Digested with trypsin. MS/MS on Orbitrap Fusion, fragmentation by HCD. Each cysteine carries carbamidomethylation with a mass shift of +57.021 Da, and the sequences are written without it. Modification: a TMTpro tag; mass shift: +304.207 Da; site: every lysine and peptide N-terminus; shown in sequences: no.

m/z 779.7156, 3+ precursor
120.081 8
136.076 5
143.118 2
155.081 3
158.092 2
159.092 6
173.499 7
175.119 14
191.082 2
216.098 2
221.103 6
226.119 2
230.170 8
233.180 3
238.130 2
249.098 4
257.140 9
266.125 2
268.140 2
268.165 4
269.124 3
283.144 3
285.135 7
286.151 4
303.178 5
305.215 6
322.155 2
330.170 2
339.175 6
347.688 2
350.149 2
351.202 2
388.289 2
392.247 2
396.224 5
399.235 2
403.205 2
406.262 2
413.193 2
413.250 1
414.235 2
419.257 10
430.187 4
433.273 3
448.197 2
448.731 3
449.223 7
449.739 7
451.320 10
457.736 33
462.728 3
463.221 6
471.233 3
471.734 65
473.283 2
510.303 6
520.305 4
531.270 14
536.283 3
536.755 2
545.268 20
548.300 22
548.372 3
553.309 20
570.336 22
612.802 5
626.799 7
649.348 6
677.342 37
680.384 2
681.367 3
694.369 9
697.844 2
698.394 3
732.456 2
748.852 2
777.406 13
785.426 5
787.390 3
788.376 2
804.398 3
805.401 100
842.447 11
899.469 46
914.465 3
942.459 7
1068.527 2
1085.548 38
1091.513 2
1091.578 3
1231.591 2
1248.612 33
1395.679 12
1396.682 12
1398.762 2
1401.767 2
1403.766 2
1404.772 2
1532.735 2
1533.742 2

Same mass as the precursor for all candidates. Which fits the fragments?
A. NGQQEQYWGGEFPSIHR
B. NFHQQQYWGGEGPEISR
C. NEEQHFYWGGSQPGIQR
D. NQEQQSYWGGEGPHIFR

Choice C (NEEQHFYWGGSQPGIQR). Matched b and y ions by option: 3 for A, 3 for B, 20 for C and 3 for D.

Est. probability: 0.99
Annotated peaks:
F immonium 120.081
Y immonium 136.076
internal PG 155.081
y1-NH3 158.092
W immonium 159.092
y1 175.119
internal SQ 216.098
internal QP 226.119
internal QH-CO 238.130
internal HF-CO 257.140
internal QH 266.125
internal PGI 268.165
internal HF 285.135
y2-NH3 286.151
y2 303.178
tag ion 305.215
internal YW-CO 322.155
internal YW 350.149
internal QPGI 396.224
y3-NH3 399.235
internal QHF 413.193
b1 419.257
internal HFY 448.197
b5-H2O++ 462.728
b5-NH3++ 463.221
b5++ 471.734
y4 473.283
a2 520.305
b2-NH3 531.270
b6-NH3++ 536.755
b6++ 545.268
b2 548.300
y5-NH3 553.309
y5 570.336
b7++ 626.799
a3 649.348
b3 677.342
y6-NH3 681.367
y6 698.394
a4 777.406
y7 785.426
b4-H2O 787.390
b4-NH3 788.376
b4 805.401
y8 842.447
y9 899.469
a5 914.465
b5 942.459
y10-NH3 1068.527
y10 1085.548
y11-NH3 1231.591
y11 1248.612
y12 1395.679
y12 iso1 1396.682
y13 1532.735
y13 iso1 1533.742